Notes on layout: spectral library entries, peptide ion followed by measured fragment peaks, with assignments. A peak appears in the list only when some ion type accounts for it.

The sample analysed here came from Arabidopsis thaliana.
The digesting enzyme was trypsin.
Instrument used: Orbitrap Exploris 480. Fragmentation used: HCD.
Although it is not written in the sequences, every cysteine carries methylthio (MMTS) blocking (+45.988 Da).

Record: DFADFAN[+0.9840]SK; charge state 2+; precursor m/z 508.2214
120.08 (rel. 40) F immonium
129.10 (rel. 54) y1-H2O
130.09 (rel. 7) y1-NH3
147.11 (rel. 10) y1
191.12 (rel. 4) int. FA-CO
219.11 (rel. 4) int. FA
234.15 (rel. 42) y2
235.11 (rel. 100) a2
245.09 (rel. 4) b2-H2O
263.10 (rel. 26) b2
334.14 (rel. 9) b3
349.17 (rel. 16) y3
420.21 (rel. 8) y4
567.28 (rel. 10) y5
682.31 (rel. 11) y6
753.34 (rel. 22) y7
Certainty: 99%

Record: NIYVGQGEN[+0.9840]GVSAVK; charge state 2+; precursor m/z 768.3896
129.10 (rel. 12) y1-H2O
136.08 (rel. 50) Y immonium
147.11 (rel. 12) y1
200.14 (rel. 100) a2
228.14 (rel. 77) b2
235.15 (rel. 24) int. YV-CO
246.18 (rel. 5) y2
263.14 (rel. 8) int. YV
320.16 (rel. 5) int. YVG
391.20 (rel. 54) b3
404.25 (rel. 12) y4
560.34 (rel. 35) y6
675.37 (rel. 29) y7
804.41 (rel. 9) y8
861.44 (rel. 32) y9
972.47 (rel. 5) y10-NH3
1028.50 (rel. 5) y11-H2O
1029.51 (rel. 5) y11-H2O isotope
1046.52 (rel. 87) y11
1145.58 (rel. 34) y12
1308.65 (rel. 25) y13
Certainty: 99%